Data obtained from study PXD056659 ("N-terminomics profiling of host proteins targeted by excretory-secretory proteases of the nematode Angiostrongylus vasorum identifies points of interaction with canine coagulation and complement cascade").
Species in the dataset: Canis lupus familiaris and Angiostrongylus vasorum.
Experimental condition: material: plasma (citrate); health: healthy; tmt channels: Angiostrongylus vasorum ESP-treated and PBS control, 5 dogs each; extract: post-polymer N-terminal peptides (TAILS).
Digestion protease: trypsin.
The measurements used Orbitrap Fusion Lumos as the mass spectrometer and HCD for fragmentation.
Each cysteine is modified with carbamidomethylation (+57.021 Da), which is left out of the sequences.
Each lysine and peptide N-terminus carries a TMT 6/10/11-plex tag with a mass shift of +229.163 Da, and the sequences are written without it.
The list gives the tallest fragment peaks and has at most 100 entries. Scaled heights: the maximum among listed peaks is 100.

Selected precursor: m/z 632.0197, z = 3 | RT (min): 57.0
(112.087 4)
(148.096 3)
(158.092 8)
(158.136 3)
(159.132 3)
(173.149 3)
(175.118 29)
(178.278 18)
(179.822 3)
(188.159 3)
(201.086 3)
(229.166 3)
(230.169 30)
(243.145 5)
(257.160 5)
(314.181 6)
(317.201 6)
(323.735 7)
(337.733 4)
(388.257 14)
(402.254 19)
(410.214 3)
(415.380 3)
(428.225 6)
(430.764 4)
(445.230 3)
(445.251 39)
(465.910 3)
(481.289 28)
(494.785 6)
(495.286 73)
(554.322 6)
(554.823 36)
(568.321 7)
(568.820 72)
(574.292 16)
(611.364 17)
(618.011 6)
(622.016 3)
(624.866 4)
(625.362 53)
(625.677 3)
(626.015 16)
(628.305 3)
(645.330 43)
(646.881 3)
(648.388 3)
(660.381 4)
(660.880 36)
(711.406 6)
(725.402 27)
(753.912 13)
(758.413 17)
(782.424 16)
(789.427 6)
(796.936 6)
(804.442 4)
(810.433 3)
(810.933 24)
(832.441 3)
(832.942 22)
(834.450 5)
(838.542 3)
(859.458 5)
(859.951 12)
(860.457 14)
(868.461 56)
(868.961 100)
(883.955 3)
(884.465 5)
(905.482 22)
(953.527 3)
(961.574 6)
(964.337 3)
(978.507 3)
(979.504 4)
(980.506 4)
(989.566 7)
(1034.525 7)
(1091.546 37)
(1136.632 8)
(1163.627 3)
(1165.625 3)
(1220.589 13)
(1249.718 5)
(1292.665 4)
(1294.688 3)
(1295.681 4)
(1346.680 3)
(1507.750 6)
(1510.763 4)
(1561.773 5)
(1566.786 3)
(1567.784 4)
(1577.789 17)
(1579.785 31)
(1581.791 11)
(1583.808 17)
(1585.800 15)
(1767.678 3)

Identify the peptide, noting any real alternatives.
* SKEGEFIAEGGGVR 0.99

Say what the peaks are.
imm R-NH3 (112.087) | y1-NH3 (158.092) | y1 (175.118) | int(AE) (201.086) | tag ion (230.169) | y2-NH3 (257.160) | y3-NH3 (314.181) | b1 (317.201) | b2(2+) (337.733) | b3(2+) (402.254) | y5-NH3 (428.225) | b4(2+) (430.764) | y5 (445.251) | b5(2+) (495.286) | b6(2+) (568.820) | y6 (574.292) | b7(2+) (625.362) | precursor-H2O(3+) (626.015) | y7-NH3 (628.305) | y7 (645.330) | b8(2+) (660.880) | b9(2+) (725.402) | b10(2+) (753.912) | y8 (758.413) | b11(2+) (782.424) | y13(2+) (789.427) | b12(2+) (810.933) | y9 (905.482) | a5 (961.574) | b5 (989.566) | y10 (1034.525) | y11 (1091.546) | b6 (1136.632) | y12 (1220.589) | b7 (1249.718)

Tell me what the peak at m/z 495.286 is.
Ion b5(2+) is the peak at m/z 495.286: the first 5 residues (SKEGE), charge 2+.

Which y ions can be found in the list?
y1, y5, y6, y7, y8, y9, y10, y11, y12 and y13.

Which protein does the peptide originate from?
Fibrinogen alpha chain (FGA, P68213, Canis lupus), residues 3 to 16.

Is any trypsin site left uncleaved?
1: after K2.